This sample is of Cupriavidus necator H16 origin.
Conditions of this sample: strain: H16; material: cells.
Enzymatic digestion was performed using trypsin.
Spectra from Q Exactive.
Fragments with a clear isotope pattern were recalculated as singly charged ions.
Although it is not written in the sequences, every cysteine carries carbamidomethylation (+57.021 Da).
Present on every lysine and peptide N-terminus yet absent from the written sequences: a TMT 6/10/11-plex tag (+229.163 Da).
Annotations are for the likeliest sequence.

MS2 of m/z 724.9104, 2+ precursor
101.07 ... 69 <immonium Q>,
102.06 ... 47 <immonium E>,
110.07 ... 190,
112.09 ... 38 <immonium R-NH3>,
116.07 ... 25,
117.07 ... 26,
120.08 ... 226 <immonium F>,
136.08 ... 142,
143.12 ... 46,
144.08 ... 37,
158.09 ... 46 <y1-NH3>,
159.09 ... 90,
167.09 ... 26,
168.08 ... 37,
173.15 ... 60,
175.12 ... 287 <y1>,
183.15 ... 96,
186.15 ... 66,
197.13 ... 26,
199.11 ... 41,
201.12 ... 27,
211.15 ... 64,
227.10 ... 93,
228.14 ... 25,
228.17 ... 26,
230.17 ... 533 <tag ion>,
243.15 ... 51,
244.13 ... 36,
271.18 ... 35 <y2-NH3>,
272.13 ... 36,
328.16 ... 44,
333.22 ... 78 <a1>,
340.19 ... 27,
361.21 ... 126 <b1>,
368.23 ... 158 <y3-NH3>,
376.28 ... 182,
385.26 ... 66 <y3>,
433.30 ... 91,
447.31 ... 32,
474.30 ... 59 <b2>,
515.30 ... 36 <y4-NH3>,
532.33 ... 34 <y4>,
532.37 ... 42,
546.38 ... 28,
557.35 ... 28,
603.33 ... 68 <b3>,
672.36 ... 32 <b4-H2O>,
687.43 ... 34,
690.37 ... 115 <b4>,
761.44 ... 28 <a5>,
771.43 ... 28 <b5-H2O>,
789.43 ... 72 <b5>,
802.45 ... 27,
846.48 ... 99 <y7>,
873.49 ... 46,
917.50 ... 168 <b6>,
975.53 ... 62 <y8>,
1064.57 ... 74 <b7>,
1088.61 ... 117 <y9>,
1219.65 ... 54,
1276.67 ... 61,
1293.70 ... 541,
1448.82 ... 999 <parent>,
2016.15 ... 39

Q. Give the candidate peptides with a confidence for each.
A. MLESVQFPLR (99%)

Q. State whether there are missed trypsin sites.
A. No, none.

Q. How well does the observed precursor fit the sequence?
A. The calculated m/z equals 724.9103; accordingly, the error equals +0.2 ppm.

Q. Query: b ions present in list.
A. b1, b2, b3, b4, b5, b6 and b7.